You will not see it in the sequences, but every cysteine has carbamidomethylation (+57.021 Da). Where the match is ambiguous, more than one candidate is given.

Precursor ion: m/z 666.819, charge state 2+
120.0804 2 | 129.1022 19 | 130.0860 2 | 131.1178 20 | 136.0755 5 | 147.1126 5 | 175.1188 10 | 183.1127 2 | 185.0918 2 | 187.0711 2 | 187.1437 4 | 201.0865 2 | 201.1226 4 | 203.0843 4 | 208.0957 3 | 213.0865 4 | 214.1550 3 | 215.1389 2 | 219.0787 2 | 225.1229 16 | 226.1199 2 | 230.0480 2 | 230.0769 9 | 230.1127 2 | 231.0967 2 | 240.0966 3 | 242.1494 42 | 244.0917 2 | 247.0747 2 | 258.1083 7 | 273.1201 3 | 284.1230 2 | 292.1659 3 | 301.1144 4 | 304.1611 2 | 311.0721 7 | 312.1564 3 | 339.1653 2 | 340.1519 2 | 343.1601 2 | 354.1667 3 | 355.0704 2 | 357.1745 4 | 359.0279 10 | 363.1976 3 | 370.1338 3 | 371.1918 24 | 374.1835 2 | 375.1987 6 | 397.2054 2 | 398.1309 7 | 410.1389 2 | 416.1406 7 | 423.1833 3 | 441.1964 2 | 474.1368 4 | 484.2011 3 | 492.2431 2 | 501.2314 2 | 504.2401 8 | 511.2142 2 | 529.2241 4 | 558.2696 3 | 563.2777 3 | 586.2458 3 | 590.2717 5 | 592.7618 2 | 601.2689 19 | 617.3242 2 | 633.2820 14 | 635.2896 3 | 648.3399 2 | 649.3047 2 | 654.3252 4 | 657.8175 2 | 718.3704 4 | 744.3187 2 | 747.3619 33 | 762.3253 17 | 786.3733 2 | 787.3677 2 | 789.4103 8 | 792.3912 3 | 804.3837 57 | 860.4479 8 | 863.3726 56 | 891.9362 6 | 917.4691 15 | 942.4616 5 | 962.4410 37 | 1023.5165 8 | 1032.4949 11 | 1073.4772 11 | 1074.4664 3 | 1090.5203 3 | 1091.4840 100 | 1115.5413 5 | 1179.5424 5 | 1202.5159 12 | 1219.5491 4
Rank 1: IQEVTEEEAER
Confidence: 99%
Molecular formula: C54H89N15O24 | Calculated monoisotopic mass: 1331.6205 Da | Matched intensity: 53% | Bonds covered: 10 of 10 | Protein match: Nuclear migration protein nudC (NUDC, A0A2B4SZB7) | Residues: 96-106 | Measured neutral mass: 1331.623 Da | Order taken from the database: none
Annotation: 175.1188 y1; 183.1127 VT-H2O internal; 201.0865 EA internal; 201.1226 VT internal; 213.0865 TE-H2O internal; 214.1550 a2; 225.1229 b2-NH3; 230.1127 QE-CO internal; 231.0967 TE internal; 240.0966 QE-H2O internal; 242.1494 b2; 258.1083 QE internal; 304.1611 y2; 339.1653 QEV-H2O internal; 354.1667 b3-NH3; 357.1745 QEV internal; 371.1918 b3; 375.1987 y3; 423.1833 y7-H2O++; 504.2401 y4; 601.2689 y10-H2O++; 633.2820 y5; 657.8175 precursor-H2O++; 744.3187 y6-H2O; 762.3253 y6; 863.3726 y7; 962.4410 y8; 1073.4772 y9-H2O; 1074.4664 y9-NH3; 1091.4840 y9; 1202.5159 y10-NH3; 1219.5491 y10

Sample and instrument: This one is from Stylophora pistillata. Conditions of this sample: material: whole body tissue; treatment: seawater pCO2 ~940 ppm; time: 62 days; medium: seawater at 28 C; method: Q Exactive HF, label-free. enzyme=trypsin. Ion dissociation was performed by HCD.